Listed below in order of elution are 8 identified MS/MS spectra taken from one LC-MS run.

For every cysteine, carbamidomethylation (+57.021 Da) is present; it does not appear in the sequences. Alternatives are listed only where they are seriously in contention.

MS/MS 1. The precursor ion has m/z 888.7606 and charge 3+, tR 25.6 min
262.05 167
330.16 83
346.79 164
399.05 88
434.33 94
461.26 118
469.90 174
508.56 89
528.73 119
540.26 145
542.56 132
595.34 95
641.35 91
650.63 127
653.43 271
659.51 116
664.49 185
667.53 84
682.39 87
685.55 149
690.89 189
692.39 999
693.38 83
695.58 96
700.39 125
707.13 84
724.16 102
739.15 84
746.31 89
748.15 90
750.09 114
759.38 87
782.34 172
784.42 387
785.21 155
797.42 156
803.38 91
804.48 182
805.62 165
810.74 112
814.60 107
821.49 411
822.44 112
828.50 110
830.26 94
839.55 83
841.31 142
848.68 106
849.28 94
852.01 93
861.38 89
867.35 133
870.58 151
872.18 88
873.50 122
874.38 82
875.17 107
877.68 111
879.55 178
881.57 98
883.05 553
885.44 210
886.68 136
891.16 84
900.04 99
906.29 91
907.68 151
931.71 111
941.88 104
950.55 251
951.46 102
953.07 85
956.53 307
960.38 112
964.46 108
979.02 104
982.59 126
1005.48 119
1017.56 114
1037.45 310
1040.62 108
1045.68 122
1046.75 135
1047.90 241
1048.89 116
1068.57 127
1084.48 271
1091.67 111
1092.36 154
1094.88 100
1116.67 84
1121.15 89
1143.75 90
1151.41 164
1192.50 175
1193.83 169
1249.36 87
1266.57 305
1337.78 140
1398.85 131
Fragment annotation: 262.05 y2+, 595.34 y5+, 692.39 y6+, 821.49 y7+, 950.55 y8+, 1037.45 y9+, 1266.57 y11+, 540.26 b5+, 653.43 b6+, 784.42 b7+, 885.44 b8+, 956.53 b9+, 1084.48 b10+, 664.49 b12++, 814.60 b15++, 803.38 y7-H2O+, 883.05 precursor-H2O+++, 693.38 y6+ isotope, 822.44 y7+ isotope, 951.46 y8+ isotope
Top hit: LGNRVLMTAQNEADNSEEPSFVSR
Estimated confidence: confident, 99%
Precursor mass error: -0.4 ppm
From protein: Vinculin (deb-1, P19826)
Order not fixed by the main ion series: L1-V5, N11-E12, D14-N15, S20-V22, S23-R24

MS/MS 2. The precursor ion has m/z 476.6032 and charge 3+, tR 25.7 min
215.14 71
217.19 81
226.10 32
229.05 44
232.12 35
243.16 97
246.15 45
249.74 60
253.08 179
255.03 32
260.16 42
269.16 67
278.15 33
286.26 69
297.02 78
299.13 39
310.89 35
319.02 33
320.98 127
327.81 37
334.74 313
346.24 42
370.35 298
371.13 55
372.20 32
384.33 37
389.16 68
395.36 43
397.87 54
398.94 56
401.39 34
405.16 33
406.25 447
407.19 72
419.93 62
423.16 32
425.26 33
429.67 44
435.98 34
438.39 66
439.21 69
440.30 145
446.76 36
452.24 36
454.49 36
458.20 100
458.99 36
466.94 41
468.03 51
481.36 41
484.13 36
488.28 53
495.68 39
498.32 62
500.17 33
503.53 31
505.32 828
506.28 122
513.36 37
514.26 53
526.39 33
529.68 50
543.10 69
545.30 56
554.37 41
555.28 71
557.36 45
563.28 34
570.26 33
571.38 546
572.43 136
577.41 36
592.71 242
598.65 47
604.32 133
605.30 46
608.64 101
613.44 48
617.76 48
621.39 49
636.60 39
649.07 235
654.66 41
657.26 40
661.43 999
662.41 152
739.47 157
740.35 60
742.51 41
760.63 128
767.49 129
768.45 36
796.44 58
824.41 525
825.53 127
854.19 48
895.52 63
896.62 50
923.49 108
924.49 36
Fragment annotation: 246.15 y2+, 406.25 y3+, 505.32 y4+, 253.08 y4++, 604.32 y5+, 661.43 y6+, 458.20 y9++, 592.71 y11++, 649.07 y12++, 571.38 b5+, 334.74 b6++, 767.49 b7+, 824.41 b8+, 923.49 b9+, 217.19 a2+, 407.19 y3+ isotope, 506.28 y4+ isotope, 572.43 b5+ isotope, 605.30 y5+ isotope, 662.41 y6+ isotope, 768.45 b7+ isotope, 825.53 b8+ isotope, 924.49 b9+ isotope
Top hit: MIRLGPVGVVCAR
Estimated confidence: confident, 99%
Precursor mass error: -1.6 ppm
From protein: Dimethylglycine dehydrogenase, mitochondrial (CELE_Y37E3.17, A0A486WWC6)
Order not fixed by the main ion series: R3-L4, A12-R13

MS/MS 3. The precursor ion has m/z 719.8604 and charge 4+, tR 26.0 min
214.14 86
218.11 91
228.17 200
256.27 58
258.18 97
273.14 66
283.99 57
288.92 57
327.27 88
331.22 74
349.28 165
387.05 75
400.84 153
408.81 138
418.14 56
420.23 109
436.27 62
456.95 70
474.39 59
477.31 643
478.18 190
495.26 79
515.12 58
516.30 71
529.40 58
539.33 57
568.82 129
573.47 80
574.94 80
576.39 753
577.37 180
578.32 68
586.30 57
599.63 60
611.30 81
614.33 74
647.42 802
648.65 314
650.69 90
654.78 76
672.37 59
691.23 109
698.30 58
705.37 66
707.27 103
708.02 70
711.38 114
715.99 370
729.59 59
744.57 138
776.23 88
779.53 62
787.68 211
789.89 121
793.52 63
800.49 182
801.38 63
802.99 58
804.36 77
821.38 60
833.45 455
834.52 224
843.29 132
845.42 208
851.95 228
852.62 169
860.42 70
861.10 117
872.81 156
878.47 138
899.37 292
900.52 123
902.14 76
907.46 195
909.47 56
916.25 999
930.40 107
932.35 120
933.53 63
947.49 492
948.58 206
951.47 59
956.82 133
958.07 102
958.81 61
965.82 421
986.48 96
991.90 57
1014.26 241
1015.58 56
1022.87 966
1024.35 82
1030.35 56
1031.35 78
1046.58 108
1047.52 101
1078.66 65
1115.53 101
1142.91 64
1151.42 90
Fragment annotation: 218.11 y2+, 349.28 y3+, 420.23 y4+, 477.31 y5+, 576.39 y6+, 647.42 y7+, 833.45 y8+, 947.49 y9+, 474.39 y9++, 1046.58 y10+, 228.17 b2+, 327.27 b3+, 614.33 b6+, 800.49 b7+, 400.84 b7++, 986.48 b9+, 650.69 b12++, 787.68 b14++, 851.95 b15++, 916.25 b16++, 965.82 b17++, 1022.87 b18++, 1115.53 b19++, 1151.42 b20++, 331.22 y3-H2O+, 478.18 y5+ isotope, 577.37 y6+ isotope, 801.38 b7+ isotope, 834.52 y8+ isotope, 948.58 y9+ isotope
Top hit: VKVGTEWVSKGQNCEQVNWAVGAMAK
Estimated confidence: confident, 99%
Precursor mass error: +0.5 ppm
From protein: Myosin-4 (unc-54, P02566)
Order not fixed by the main ion series: V1-K2, G4-E6, V8-S9, K10-Q12, N13-C14, A25-K26

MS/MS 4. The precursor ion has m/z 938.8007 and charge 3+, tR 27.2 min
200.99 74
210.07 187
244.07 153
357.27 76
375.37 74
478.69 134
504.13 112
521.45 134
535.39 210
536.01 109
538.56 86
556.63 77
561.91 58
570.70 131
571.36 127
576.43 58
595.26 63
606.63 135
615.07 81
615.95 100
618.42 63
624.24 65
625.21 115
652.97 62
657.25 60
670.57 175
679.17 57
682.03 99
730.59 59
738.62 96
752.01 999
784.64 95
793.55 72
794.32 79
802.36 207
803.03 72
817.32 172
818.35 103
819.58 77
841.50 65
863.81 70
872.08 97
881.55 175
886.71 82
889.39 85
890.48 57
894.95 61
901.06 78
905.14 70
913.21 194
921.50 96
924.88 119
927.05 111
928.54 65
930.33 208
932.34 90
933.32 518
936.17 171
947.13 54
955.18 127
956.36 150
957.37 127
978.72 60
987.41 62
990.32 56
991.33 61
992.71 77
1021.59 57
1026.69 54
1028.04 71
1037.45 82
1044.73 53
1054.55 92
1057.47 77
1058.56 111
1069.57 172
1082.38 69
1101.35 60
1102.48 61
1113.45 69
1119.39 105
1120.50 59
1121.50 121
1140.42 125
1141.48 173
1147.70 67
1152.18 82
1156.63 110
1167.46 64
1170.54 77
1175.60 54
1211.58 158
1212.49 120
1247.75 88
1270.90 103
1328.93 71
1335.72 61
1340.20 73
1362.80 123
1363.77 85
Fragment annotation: 504.13 y4+, 889.39 y8+, 1119.39 y10+, 1247.75 y11+, 1362.80 y12+, 682.03 y12++, 738.62 y13++, 930.33 y17++, 987.41 y18++, 841.50 b8+, 956.36 b9+, 478.69 b9++, 1069.57 b10+, 1140.42 b11+, 570.70 b11++, 1211.58 b12+, 670.57 b13++, 784.64 b15++, 913.21 b17++, 1102.48 y10-NH3+, 535.39 b10++ or y14+++, 802.36 y7+ or y14++, 890.48 y8+ isotope, 1120.50 y10+ isotope, 1212.49 b12+ isotope, 1363.77 y12+ isotope
Top hit: AQAVRDAEDLAAQLDQETSGKLNNEK
Estimated confidence: confident, 99%
Precursor mass error: +0.4 ppm
From protein: Myosin-4 (unc-54, P02566)
Order not fixed by the main ion series: A1-E8, S19-L22, N23-K26

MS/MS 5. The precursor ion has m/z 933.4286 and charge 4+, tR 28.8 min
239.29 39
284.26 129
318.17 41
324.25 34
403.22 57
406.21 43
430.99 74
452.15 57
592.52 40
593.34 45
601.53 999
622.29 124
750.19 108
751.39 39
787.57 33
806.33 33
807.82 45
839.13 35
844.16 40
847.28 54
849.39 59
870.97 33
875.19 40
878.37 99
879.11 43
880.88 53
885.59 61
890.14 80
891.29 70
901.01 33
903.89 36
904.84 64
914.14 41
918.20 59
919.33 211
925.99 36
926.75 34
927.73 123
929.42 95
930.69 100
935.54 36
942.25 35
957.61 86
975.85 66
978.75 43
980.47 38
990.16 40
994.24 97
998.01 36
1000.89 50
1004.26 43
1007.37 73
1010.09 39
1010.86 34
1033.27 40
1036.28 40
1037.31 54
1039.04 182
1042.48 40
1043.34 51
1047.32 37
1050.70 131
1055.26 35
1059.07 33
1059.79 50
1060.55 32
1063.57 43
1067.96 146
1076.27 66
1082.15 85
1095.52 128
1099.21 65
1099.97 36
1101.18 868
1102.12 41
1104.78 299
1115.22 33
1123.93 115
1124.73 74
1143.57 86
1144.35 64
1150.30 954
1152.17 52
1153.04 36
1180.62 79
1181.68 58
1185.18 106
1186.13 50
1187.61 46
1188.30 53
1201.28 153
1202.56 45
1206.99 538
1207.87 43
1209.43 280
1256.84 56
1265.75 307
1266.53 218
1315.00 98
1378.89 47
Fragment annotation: 406.21 y3+, 622.29 y5+, 750.19 y6+, 878.37 y7+, 1007.37 y8+, 1104.78 y9+, 601.53 y10++, 1067.96 y18++, 1185.18 y20++, 1378.89 y24++, 1039.04 y27+++, 1082.15 y28+++, 1101.18 y29+++, 1206.99 y32+++, 284.26 b3+, 1209.43 b22++, 1265.75 b23++
Top hit: IGLFGENEDTTGKAYTGREFDDLPPEQQSEACR
Estimated confidence: confident, 99%
Precursor mass error: -0.0 ppm
From protein: Calcium-transporting ATPase (sca-1, G5EEK8)
Order not fixed by the main ion series: G2-L3, N7-D9, T10-K13, A14-Y15, T16-D22, S29-E30, A31-R33

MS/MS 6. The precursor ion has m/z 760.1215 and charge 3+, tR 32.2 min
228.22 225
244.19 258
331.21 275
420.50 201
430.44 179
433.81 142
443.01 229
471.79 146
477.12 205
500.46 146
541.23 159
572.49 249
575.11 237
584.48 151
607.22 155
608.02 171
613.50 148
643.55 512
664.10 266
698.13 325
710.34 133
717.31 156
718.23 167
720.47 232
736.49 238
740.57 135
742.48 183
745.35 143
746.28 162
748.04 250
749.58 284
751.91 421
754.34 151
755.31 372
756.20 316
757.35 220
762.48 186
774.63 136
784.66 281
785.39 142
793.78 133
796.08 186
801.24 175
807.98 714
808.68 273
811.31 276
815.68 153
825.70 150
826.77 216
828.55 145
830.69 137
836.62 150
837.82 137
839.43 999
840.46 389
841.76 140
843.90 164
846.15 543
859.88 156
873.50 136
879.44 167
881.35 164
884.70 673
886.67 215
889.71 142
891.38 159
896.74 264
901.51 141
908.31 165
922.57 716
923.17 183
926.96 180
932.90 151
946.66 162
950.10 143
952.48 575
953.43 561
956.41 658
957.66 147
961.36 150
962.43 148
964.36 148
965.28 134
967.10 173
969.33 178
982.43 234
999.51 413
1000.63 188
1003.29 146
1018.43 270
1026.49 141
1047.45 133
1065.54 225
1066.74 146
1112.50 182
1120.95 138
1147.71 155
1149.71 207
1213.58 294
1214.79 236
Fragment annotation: 244.19 y2+, 331.21 y3+, 572.49 y5+, 643.55 y6+, 884.70 y8+, 999.51 y9+, 1112.50 y10+, 1213.58 y11+, 664.10 y12++, 720.47 y13++, 710.34 b8+, 839.43 b9+, 952.48 b10+, 1065.54 b11+, 698.13 b14++, 754.34 precursor-H2O+++, 840.46 b9+ isotope, 1000.63 y9+ isotope
Top hit: ARILAAGGEIITLDQLALKSPK
Estimated confidence: confident, 99%
Precursor mass error: +0.3 ppm
From protein: Large ribosomal subunit protein eL18 (rpl-18, O45946)
Order not fixed by the main ion series: A1-G8, Q15-L16, L18-K19, P21-K22

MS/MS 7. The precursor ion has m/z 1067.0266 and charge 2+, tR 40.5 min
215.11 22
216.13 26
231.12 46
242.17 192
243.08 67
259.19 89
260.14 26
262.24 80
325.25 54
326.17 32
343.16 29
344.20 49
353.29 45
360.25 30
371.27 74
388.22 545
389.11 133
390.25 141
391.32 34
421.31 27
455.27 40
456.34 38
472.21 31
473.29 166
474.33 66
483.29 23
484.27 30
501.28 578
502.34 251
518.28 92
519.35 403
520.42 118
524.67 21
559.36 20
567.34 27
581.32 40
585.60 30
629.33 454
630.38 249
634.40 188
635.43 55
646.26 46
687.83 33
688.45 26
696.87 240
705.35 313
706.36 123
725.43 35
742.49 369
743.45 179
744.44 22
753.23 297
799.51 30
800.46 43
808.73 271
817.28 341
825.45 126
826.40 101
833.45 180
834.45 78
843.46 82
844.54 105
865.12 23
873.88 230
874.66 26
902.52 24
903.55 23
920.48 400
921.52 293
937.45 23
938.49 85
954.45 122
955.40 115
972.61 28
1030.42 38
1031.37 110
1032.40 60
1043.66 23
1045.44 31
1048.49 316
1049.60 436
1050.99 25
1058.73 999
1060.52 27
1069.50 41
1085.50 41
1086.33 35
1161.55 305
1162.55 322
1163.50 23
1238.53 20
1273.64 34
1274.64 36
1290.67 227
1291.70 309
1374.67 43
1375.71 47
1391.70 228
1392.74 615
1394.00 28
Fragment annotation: 262.24 y2+, 390.25 y3+, 519.35 y4+, 634.40 y5+, 705.35 y6+, 833.45 y7+, 920.48 y8+, 1048.49 y9+, 1161.55 y10+, 581.32 y10++, 1290.67 y11+, 1391.70 y12+, 753.23 y13++, 817.28 y14++, 259.19 b2+, 388.22 b3+, 501.28 b4+, 629.33 b5+, 742.49 b6+, 843.46 b7+, 972.61 b8+, 1085.50 b9+, 902.52 y8-H2O+, 1273.64 y11-NH3+, 1374.67 y12-NH3+, 242.17 b2-NH3+, 371.27 b3-NH3+, 483.29 b4-H2O+, 484.27 b4-NH3+, 725.43 b6-NH3+, 825.45 b7-H2O+, 954.45 b8-H2O+, 231.12 a2+, 360.25 a3+, 473.29 a4+, 389.11 b3+ isotope, 391.32 y3+ isotope, 502.34 b4+ isotope, 520.42 y4+ isotope, 630.38 b5+ isotope, 635.43 y5+ isotope, 706.36 y6+ isotope, 743.45 b6+ isotope, 834.45 y7+ isotope, 921.52 y8+ isotope, 1086.33 b9+ isotope
Top hit: [Gln->pyro-Glu]-QFELQLTELQSKADEQSR
Estimated confidence: confident, 99%
Precursor mass error: +0.0 ppm
From protein: Myosin-4 (unc-54, P02566)
Order not fixed by the main ion series: Q1-F2, S17-R18

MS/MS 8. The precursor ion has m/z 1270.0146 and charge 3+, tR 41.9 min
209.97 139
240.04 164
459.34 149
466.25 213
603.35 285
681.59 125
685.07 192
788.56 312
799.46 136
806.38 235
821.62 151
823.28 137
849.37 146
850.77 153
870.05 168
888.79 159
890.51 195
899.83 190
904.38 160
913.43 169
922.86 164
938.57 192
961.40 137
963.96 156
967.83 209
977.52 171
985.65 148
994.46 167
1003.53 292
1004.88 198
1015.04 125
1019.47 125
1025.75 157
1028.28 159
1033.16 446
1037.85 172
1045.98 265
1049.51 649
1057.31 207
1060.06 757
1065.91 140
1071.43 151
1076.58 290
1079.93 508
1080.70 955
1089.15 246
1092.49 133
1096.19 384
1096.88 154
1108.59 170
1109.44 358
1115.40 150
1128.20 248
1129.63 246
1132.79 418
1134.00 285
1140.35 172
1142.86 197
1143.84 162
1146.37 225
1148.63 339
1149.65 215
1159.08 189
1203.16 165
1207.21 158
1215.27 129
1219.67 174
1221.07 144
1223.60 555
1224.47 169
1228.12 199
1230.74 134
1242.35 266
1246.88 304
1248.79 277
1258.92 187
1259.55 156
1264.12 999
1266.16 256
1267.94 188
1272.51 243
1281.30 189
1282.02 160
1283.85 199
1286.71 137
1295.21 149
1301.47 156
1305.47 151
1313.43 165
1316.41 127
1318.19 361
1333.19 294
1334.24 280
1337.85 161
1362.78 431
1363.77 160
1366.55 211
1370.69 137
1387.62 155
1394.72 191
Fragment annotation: 603.35 y6+, 977.52 y9+, 1076.58 y10+, 1362.78 y13+, 1282.02 y24++, 1246.88 b12+, 1060.06 b20++, 1223.60 b23++, 1264.12 precursor-H2O+++, 1363.77 y13+ isotope
Top hit: RVPLPEGVIATISTAQKDEIVVEGNDVQFVSQAAAR
Estimated confidence: probable, 90%
Precursor mass error: +1.4 ppm
From protein: Large ribosomal subunit protein uL6 (rpl-9, Q95Y90)
Order not fixed by the main ion series: R1-I12, S13-I20, V21-E23, G24-D26, Q28-V30, S31-R36

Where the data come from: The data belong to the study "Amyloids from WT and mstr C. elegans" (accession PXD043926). Derived from Caenorhabditis elegans. Sample details: strain: N2; genotype: wild type; material: whole worms; time: young adult; extract: amyloid enrichment (water-recovered, NaCl-precipitated insoluble fraction). The proteins were cleaved with trypsin. The mass spectrometer used was Orbitrap Fusion Lumos, with HCD as the fragmentation method. Expect fragment mass errors of up to 0.5 m/z.